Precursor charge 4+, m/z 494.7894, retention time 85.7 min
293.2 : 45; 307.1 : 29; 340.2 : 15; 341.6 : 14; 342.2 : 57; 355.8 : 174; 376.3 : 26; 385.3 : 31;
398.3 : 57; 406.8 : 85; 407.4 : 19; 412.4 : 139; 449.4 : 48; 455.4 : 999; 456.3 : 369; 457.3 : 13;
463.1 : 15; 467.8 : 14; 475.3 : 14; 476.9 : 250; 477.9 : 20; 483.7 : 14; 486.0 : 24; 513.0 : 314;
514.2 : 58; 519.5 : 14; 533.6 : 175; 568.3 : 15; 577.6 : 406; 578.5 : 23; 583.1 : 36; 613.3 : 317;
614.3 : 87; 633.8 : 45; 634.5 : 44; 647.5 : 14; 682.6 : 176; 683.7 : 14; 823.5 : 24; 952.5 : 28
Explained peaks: 376.3 -> y_1, 406.8 -> y_5(2+), 513.0 -> y_7(2+), 577.6 -> y_8(2+), 633.8 -> y_9(2+), 682.6 -> y_10(2+), 455.4 -> y_10(3+), 385.3 -> b_3, 613.3 -> b_5, 355.8 -> b_6(2+), 823.5 -> b_7, 412.4 -> b_7(2+), 952.5 -> b_8, 476.9 -> b_8(2+), 533.6 -> b_9(2+), 583.1 -> b_10(2+), 614.3 -> b_5 isotope
Call: VREEVPLELVEAHVK(tmt), 99%
PTMs: a TMT 6/10/11-plex tag on K15 | Calculated mass: 1975.1305 Da | Bond coverage: 8 of 14 | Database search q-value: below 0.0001 | Taxon: Homo sapiens | Observed mass: 1975.128 Da

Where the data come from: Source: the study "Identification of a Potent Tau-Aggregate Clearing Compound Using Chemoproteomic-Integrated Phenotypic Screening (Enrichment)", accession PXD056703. The specimen is from Homo sapiens. Sample details: strain: SH-SY5Y; material: cell lysate; extract: streptavidin enrichment of probe-labelled proteins. Digestion: trypsin. Mass spectrometer Orbitrap Fusion Lumos, fragmentation CID. Expect fragment mass errors of up to 0.5 m/z.